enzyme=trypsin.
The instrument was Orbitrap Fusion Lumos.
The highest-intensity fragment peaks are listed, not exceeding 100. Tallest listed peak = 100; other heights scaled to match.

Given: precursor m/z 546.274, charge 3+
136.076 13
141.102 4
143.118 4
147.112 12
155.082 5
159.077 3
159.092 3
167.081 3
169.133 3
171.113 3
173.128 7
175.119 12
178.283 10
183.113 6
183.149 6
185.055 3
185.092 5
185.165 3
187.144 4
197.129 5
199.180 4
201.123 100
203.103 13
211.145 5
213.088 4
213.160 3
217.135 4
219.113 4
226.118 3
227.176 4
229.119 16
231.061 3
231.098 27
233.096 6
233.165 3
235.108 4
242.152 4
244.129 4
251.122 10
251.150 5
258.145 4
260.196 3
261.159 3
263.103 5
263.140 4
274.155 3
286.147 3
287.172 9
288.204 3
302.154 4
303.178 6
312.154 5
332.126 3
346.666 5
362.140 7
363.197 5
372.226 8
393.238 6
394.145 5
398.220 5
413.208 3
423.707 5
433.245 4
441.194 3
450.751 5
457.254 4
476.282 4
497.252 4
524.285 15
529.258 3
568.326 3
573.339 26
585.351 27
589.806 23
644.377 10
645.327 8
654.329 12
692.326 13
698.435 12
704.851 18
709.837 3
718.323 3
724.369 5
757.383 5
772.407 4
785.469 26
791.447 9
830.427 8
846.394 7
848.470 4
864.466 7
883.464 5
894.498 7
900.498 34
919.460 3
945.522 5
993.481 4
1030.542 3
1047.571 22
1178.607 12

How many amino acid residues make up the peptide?
Its length is 14 residues.

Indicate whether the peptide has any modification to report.
Yes, this peptide has deamidation on N7.

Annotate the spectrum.
ion	m/z
y1 +K	147.112
y3 +PQ	372.226
y5 +GR	585.351
y6 +L	698.435
y7 +S	785.469
y7²⁺	393.238
y8 +N(deam)	900.498
y8²⁺	450.751
y9 +F	1047.571
y9²⁺	524.285
y10 +M	1178.607
y10²⁺	589.806
y11²⁺ +E	654.329
y12²⁺ +T	704.851
b2 +DL	229.119
y2-NH3	258.145
y5-NH3	568.326
y8-NH3	883.464
y9-NH3	1030.542
y11-H2O²⁺	645.327
b3-H2O	312.154
a2	201.123
internal LG-CO	143.118
internal LG	171.113
internal TE-CO	203.103
internal TE-H2O	213.088
internal PQ	226.118
internal TE	231.098
internal FN(deam)-CO	235.108
internal FN(deam)	263.103
internal TEM	362.140
internal MFN(deam)	394.145

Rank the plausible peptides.
- DLTEMFN(deam)SLGRPQK (99%)

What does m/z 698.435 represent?
The identity of the m/z 698.435 peak is y6: the last 6 residues (LGRPQK), charge 1+.

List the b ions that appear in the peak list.
b2.